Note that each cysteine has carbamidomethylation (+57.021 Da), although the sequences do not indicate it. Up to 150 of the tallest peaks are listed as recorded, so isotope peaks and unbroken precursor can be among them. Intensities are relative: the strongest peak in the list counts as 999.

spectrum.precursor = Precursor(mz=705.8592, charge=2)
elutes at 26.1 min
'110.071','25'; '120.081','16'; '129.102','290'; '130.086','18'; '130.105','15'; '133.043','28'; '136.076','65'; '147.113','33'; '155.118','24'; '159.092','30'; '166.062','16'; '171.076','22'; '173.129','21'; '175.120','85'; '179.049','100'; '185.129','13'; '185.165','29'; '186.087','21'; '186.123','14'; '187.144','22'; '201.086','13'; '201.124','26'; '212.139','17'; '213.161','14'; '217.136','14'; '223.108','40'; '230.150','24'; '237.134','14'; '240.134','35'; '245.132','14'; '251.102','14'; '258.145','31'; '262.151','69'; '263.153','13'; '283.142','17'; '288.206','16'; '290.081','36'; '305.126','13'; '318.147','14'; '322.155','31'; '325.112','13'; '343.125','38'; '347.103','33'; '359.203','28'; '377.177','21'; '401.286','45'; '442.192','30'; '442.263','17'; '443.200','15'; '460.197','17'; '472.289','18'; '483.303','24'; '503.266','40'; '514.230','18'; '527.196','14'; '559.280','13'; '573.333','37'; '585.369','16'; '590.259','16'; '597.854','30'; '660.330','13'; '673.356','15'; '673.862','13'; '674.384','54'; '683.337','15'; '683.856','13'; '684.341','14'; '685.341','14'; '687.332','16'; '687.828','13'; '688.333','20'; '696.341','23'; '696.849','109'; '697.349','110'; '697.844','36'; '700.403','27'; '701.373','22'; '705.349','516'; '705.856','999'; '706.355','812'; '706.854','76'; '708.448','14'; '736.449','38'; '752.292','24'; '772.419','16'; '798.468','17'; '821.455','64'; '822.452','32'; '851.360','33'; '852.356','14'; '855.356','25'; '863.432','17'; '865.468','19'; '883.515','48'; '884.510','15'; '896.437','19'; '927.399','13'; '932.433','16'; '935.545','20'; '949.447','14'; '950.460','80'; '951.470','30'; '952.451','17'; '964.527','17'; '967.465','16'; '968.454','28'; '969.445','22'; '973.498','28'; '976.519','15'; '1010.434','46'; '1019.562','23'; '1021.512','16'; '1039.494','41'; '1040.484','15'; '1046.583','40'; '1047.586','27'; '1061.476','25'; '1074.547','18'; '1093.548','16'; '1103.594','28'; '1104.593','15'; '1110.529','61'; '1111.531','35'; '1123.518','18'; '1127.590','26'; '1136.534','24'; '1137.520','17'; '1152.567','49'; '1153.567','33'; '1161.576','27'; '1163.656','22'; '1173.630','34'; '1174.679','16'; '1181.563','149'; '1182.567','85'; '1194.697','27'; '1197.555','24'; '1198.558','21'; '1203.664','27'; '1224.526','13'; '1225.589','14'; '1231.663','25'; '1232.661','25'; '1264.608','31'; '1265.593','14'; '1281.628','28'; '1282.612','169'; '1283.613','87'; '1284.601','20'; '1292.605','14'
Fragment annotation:
* 175.12 = y1
* 288.21 = y2
* 401.29 = y3
* 573.33 = y5
* 674.38 = y6
* 821.46 = y7
* 1110.53 = y9
* 1181.56 = y10
* 1282.61 = y11
* 230.15 = b2
* 590.26 = b5
* 1010.43 = b9
* 1123.52 = b10
* 1264.61 = y11-18
* 1265.59 = y11-17
* 212.14 = b2-18
* 696.85 = precursor-18^2
* 697.35 = precursor-17^2
* 705.86 = precursor^2
* 120.08 = imm. F
* 133.04 = imm. C(cam)
* 706.36 = precursor^2 iso1
* 706.85 = precursor^2 iso2
* 822.45 = y7 iso1
* 1111.53 = y9 iso1
* 1182.57 = y10 iso1
* 1283.61 = y11 iso1
Peptide: KTACEFTGDILR (0.99)
Elemental formula: C60H99N17O20S
Theoretical neutral mass: 1409.6973 Da
Error: +4.6 ppm
Explained intensity: 47%
Backbone bonds with an ion: 9 of 11
Observed mass: 1409.704 Da

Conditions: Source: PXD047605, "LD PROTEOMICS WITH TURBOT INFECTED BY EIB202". Taxon: Scophthalmus maximus. The sample: material: liver lipid droplets; time: 48 hours post-injection; treatment: PBS injection (control). The peptides come from proteins digested with trypsin. Peptides were fragmented with HCD and the spectra were recorded on Q Exactive HF.